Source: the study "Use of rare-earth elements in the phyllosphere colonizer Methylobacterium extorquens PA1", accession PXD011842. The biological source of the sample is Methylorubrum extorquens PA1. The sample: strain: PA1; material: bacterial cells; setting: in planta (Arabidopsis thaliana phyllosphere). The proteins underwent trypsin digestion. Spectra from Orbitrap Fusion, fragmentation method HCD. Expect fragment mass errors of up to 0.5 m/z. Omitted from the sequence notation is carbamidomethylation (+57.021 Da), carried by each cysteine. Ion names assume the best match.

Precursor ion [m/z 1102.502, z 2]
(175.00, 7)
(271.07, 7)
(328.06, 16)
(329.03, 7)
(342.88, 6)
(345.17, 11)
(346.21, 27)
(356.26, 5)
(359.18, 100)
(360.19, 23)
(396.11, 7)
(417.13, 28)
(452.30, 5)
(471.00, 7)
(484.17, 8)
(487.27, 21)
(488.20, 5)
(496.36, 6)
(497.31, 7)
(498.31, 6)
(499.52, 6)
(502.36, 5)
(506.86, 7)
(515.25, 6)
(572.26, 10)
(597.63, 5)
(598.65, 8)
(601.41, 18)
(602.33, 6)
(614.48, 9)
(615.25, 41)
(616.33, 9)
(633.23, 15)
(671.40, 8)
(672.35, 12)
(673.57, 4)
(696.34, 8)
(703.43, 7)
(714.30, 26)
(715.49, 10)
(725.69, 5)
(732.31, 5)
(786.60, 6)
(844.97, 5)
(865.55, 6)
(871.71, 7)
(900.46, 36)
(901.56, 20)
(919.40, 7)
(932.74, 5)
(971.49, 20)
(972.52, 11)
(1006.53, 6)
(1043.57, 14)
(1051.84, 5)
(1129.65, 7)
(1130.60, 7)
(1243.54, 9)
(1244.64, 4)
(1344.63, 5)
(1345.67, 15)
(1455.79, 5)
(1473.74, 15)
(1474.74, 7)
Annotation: y1 = 175.00 | b3-H2O = 271.07 | b4-H2O = 328.06 | b4 = 346.21 | y3 = 359.18 | y3 M+1 = 360.19 | b5 = 417.13 | y4 = 487.27 | y4 M+1 = 488.20 | y5 = 601.41 | y5 M+1 = 602.33 | b7-H2O = 615.25 | b7-H2O M+1 = 616.33 | b7 = 633.23 | y6 = 672.35 | b8-H2O = 714.30 | b8-H2O M+1 = 715.49 | b8 = 732.31 | y9 = 900.46 | y9 M+1 = 901.56 | y10 = 971.49 | y10 M+1 = 972.52 | y22-H2O++ = 1043.57 | y12 = 1129.65 | y13 = 1243.54 | y13 M+1 = 1244.64 | y15-NH3 = 1455.79
Leading candidate: (carb)-GSTGADTVQTNSAAGGNANQPSR [high]
Chemical formula: C84H138N32O38
Monoisotopic mass: 2202.9850 Da
Bonds covered: 13 of 22
Stretches of unproven order: G1-G4, D6-T7, Q9-T10, S12-A13, G15-N17, P21-S22